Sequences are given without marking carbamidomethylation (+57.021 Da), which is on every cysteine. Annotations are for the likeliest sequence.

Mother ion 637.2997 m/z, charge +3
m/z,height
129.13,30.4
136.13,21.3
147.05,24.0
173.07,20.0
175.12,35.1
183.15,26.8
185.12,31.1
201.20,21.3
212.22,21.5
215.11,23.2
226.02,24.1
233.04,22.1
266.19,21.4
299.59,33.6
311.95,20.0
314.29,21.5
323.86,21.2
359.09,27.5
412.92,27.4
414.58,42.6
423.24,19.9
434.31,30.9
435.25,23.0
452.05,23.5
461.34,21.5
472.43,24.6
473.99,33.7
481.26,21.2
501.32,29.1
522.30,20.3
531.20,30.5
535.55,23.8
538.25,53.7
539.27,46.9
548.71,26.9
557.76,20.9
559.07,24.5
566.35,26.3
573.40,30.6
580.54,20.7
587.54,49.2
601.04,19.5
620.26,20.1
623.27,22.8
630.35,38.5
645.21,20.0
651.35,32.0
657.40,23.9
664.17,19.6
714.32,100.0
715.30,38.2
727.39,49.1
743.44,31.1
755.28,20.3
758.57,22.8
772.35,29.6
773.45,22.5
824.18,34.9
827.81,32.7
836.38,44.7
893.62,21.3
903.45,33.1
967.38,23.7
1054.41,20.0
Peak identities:
  175.12 y1
  423.24 y3
  212.22 y3^2
  538.25 y4
  651.35 y5
  836.38 y7
  967.38 y8
  1054.41 y9
  266.19 b2
  743.44 b6
  472.43 b8^2
  630.35 b11^2
  434.31 b4-H3PO4
Candidate: KHS(+79.97)VPNISMNALDM(+15.99)TR - 0.80 / KHSVPNIS(+79.97)MNALDM(+15.99)TR - 0.15
Protein match: 6-phosphogluconolactonase-like protein 2 (SOL2, P37262); Residues: 40-55

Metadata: Species: Saccharomyces cerevisiae. Peptides were produced with trypsin as the protease. Mass spectrometer used: Orbitrap Fusion Lumos. Expect fragment mass errors of up to 0.5 m/z.